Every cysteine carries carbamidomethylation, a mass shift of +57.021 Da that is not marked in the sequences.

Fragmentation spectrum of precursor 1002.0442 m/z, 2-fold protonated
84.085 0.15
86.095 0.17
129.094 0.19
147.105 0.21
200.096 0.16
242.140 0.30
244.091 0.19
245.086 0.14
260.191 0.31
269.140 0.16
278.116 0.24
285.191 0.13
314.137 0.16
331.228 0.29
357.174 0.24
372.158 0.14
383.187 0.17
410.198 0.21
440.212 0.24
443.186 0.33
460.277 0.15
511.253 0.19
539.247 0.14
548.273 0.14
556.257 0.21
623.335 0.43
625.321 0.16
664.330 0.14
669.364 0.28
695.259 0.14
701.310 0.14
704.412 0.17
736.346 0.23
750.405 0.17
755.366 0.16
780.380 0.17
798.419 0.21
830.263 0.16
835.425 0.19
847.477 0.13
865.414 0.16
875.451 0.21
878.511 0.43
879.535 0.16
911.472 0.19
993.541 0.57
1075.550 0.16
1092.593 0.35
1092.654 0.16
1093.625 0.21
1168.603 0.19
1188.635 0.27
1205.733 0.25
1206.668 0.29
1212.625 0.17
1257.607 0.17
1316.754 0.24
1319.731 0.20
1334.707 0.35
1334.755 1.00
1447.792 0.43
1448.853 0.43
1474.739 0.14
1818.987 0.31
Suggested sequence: IAGANEIEIVDRVYEALK - 99%
Mods: none; Formula: C89H147N23O29; Monoisotopic mass: 2002.0735 Da; Precursor mass error: +0.2 ppm; Intensity explained: 36%; Cleavages seen: 9 of 17; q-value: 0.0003; Observed mass: 2002.074 Da; Order taken from the database: I1-A2, G3-E6, E8-I9, R12-V13, A16-K18
Ions assigned: 331.228 [y3]; 460.277 [y4]; 623.335 [y5]; 878.511 [y7]; 993.541 [y8]; 1092.593 [y9]; 1334.755 [y11]; 1447.792 [y12]; 1818.987 [y16]; 669.364 [b7]; 911.472 [b9]; 410.198 [b5-NH3]; 539.247 [b6-NH3]; 780.380 [b8-H2O]; 357.174 [int(NEI)]; 86.095 [immonium L/I]

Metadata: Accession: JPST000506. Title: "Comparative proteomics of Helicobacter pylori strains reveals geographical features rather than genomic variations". Sample conditions: organism: Helicobacter pylori. The peptides result from digestion with trypsin.